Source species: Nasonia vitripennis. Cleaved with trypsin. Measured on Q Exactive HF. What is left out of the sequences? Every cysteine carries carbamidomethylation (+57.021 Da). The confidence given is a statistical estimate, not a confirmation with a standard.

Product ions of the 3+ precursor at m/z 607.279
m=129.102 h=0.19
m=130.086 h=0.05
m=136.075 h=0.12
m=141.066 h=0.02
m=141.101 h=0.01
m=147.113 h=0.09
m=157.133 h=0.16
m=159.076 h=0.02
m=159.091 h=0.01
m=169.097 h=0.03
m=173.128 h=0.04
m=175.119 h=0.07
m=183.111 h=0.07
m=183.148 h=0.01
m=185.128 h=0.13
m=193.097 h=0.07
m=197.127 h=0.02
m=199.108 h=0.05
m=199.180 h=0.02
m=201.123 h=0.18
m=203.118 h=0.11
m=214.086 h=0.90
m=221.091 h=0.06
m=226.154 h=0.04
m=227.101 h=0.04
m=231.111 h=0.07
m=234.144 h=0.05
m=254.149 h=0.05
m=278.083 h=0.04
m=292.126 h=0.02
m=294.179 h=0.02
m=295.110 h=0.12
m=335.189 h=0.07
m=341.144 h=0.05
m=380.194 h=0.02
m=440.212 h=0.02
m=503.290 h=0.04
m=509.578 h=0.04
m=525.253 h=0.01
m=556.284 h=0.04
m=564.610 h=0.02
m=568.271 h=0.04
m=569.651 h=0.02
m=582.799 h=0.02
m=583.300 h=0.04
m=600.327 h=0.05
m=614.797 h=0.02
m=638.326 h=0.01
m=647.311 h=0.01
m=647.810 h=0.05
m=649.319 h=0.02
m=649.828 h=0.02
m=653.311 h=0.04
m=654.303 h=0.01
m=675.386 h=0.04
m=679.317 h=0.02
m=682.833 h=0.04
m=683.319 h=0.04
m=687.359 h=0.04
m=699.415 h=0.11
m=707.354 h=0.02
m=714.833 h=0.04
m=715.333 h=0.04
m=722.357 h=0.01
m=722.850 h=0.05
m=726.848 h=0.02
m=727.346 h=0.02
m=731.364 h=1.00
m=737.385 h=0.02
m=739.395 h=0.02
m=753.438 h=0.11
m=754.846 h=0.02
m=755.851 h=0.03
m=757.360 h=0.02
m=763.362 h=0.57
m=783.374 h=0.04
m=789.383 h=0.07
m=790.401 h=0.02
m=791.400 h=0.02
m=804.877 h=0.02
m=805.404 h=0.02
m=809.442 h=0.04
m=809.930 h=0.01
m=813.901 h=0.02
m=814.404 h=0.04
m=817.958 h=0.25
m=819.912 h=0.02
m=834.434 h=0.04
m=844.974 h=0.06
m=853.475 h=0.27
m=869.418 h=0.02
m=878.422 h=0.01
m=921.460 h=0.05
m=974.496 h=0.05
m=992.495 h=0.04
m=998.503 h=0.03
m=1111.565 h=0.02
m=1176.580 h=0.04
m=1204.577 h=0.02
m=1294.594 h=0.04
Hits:
* FM(+15.99)PAENRDNFFIM(+15.99)R: 0.90
Calculated monoisotopic mass: 1818.8182 Da; Cleavages seen: 5 of 13; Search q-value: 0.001; Source protein: Uncharacterized protein (A0A7M7Q3P4)
Identified fragments:
175.119  y1
231.111  b2-CH4SO
295.110  b2
582.799  y9-CH4SO^2
614.797  y9^2
679.317  y10^2
682.833  y11-CH4SO^2
714.833  y11^2
715.333  y11^2 M+1
731.364  y12-CH4SO^2
754.846  y12-NH3^2
763.362  y12^2